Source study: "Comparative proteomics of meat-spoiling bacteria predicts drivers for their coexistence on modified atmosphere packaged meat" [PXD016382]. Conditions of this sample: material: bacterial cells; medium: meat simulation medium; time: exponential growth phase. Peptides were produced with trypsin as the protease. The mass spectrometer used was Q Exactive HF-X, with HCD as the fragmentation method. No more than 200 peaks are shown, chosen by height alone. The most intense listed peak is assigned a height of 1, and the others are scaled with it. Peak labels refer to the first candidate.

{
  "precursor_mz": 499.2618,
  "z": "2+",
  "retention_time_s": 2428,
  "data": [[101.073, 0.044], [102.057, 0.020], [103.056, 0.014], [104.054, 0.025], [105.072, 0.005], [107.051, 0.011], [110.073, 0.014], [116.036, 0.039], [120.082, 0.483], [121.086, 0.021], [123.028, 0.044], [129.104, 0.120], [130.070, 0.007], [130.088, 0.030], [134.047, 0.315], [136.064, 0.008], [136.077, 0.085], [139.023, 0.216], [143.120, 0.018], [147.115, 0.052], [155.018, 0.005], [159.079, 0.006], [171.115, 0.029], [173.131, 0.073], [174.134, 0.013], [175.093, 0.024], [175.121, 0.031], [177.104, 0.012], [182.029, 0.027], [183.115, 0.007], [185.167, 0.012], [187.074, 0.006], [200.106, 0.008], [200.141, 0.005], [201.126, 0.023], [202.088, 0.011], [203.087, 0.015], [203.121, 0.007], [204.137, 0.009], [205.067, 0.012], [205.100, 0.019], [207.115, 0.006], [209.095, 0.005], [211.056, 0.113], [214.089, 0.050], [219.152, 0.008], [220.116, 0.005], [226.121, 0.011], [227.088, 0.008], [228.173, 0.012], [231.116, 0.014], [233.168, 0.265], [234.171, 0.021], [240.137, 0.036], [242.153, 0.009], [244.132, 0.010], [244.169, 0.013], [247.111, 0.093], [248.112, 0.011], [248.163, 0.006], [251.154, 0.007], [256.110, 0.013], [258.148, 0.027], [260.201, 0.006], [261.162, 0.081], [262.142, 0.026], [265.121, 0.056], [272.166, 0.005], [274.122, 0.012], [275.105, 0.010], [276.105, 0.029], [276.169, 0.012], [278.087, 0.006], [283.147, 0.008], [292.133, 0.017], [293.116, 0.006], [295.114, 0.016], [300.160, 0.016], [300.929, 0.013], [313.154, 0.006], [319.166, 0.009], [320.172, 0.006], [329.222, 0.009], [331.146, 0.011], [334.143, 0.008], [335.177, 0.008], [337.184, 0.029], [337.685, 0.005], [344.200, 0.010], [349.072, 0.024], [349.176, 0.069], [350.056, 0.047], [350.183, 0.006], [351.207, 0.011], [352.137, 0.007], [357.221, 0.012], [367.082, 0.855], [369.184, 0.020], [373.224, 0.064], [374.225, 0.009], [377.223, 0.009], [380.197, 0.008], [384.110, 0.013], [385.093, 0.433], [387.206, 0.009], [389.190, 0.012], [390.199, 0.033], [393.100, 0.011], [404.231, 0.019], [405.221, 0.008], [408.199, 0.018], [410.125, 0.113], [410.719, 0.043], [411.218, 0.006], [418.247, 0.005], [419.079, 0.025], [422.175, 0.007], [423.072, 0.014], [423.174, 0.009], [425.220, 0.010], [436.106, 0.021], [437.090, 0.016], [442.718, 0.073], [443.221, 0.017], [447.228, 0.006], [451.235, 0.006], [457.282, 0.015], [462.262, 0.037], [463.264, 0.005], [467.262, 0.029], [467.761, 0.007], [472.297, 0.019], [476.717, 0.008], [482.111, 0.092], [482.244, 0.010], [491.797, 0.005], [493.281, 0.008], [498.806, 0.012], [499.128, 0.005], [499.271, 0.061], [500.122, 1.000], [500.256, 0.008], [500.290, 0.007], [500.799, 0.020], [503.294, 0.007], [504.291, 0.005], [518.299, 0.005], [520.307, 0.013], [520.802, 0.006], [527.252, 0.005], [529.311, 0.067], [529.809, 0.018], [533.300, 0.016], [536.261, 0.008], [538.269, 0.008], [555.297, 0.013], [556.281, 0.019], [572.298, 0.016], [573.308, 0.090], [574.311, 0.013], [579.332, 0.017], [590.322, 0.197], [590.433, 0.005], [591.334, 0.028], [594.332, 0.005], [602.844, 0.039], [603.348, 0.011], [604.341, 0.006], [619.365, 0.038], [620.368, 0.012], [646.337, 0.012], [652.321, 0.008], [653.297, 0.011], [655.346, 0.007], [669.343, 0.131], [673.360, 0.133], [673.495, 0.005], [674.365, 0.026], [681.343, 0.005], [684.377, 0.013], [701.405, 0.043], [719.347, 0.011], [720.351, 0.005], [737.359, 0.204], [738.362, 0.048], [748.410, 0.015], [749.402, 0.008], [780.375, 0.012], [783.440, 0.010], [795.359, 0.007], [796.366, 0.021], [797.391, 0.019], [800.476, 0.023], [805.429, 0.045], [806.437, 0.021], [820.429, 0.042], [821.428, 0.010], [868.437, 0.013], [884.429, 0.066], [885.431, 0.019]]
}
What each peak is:
  147.115 y1 +K
  262.142 y2 +D
  349.176 y3 +S
  462.262 y4 +L
  533.300 y5 +A
  590.322 y6 +G
  737.359 y7 +M(+15.99)
  369.184 y7^2
  884.429 y8 +F
  442.718 y8^2
  261.162 b2 +LF
  408.199 b3 +M(+15.99)
  536.261 b5 +GA
  129.104 y1-18
  130.088 y1-17
  244.132 y2-18
  258.148 y5-18^2
  673.360 y7-64
  719.347 y7-18
  337.184 y7-64^2
  820.429 y8-64
  410.719 y8-64^2
  344.200 b3-64
  233.168 a2
  467.262 precursor-64^2
  242.153 int. GAL
  272.166 int. ALS
  276.105 int. M(+15.99)GA
  352.137 int. FM(+15.99)G
  389.190 int. M(+15.99)GAL
  423.174 int. FM(+15.99)GA
  104.054 imm(M)
  120.082 imm(F)
  121.086 imm(F)+i
  234.171 a2+i
  337.685 y7-64^2+i
  350.183 y3+i
  411.218 y8-64^2+i
  443.221 y8^2+i
  463.264 y4+i
  467.761 precursor-64^2+i
  674.365 y7-64+i
  720.351 y7-18+i
  738.362 y7+i
  821.428 y8-64+i
  885.431 y8+i
ID: LFM(+15.99)GALSDK [very high, 99%]
Mods: oxidation on M3
Monoisotopic mass: 996.4950 Da
Error: +14.0 ppm
Bond coverage: 8 of 8
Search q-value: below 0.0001
Precursor neutral mass: 996.509 Da
Order not fixed by the main ion series: none
Another precursor seems to contribute: MAQPFSYR [z=2] - y1 175.121, b2 203.087, b3 331.146, y3 425.220, y5 669.343, y7 868.437